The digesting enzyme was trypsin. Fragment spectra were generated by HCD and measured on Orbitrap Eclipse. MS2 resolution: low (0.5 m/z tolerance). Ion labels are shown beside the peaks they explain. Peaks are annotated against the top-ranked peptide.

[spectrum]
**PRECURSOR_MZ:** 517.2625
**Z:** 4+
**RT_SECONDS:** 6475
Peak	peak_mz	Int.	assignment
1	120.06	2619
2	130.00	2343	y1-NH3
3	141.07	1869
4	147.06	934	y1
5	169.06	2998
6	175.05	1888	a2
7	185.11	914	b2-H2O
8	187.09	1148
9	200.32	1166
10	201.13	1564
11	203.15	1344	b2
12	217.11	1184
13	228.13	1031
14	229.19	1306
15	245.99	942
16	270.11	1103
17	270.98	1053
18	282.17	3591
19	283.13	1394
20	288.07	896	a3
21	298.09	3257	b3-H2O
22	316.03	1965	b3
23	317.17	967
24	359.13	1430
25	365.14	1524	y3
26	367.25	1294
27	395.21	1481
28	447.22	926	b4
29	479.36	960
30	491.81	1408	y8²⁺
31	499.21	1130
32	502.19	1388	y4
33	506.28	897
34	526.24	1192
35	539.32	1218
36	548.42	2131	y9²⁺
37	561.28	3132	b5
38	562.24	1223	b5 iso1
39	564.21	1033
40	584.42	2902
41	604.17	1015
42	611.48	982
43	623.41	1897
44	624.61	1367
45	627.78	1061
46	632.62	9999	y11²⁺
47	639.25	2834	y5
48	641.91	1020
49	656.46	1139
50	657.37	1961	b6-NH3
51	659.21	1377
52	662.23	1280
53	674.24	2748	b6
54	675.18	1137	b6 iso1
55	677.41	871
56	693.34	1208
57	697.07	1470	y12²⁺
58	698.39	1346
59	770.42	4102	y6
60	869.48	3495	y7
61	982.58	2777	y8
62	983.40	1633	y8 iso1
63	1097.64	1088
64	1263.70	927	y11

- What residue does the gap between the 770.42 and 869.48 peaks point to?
  The match is valine (V): gap 99.06, residue mass 99.07.

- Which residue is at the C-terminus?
  It is lysine (K).

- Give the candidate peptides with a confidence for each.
  DSIMNIEPAILVMHHSMK (0.99)